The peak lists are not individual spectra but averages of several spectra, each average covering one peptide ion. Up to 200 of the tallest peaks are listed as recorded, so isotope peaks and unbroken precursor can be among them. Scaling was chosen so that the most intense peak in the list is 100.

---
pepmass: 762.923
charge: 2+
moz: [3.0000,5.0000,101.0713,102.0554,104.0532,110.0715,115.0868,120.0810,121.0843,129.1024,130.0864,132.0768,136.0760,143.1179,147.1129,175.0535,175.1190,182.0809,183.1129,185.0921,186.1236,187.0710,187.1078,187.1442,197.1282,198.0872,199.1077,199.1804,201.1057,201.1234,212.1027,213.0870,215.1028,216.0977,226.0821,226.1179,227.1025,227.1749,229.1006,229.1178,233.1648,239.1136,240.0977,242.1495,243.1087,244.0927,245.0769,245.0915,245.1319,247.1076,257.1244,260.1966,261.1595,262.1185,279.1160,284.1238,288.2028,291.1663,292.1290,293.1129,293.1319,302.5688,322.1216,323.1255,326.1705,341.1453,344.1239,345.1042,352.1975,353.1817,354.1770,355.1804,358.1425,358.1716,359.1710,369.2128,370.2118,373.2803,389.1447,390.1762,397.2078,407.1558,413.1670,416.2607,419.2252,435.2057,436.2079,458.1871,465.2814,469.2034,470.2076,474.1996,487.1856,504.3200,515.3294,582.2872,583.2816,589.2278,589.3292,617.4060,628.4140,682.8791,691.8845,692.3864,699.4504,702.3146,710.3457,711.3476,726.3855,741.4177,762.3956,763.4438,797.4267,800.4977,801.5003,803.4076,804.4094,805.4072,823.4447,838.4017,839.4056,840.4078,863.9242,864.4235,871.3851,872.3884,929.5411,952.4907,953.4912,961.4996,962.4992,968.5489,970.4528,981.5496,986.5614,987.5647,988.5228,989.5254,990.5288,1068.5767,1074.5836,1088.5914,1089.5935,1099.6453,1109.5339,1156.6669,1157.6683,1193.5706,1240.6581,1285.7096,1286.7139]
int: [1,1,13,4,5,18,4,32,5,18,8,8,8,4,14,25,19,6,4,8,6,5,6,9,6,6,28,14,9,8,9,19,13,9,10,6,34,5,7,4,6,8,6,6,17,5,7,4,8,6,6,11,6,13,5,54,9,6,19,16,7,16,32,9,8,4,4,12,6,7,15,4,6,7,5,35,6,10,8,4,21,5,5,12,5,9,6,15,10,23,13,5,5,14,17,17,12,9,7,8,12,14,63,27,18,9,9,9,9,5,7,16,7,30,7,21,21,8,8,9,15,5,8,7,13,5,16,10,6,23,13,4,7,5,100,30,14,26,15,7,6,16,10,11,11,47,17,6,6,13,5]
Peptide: [Carbamyl]-VPEGIGETAIVQIR
Certainty: confident
Modifications: carbamylation on the N-terminus
Formula: C66H113N19O22
Monoisotopic mass: 1523.8308 Da
Intensity explained: 31%
Bond coverage: 13 of 13
From protein: Aminomethyltransferase (gcvT, P27248)
Residues: 330-343
Protein's organism: Escherichia coli
Residues whose order the peaks leave open: none
Interpreted peaks:
986.56 → y9+
691.88 → y13++
284.12 → internal-PEG
1156.67 → y11+
987.56 → y9+ iso1
800.50 → y7+
692.39 → y13++ iso1
397.21 → internal-PEGI
175.12 → y1+
699.45 → y6+
1157.67 → y11+ iso1
515.33 → y4+
929.54 → y8+
682.88 → y13-H2O++
1285.71 → y12+
101.07 → imm(Q)
628.41 → y5+
416.26 → y3+
1099.65 → y10+
288.20 → y2+
801.50 → y7+ iso1
1286.71 → y12+ iso1
968.55 → y9-H2O+
115.09 → a1+
102.06 → imm(E)

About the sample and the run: Taxon: Escherichia coli. Fragment ions were generated by HCD.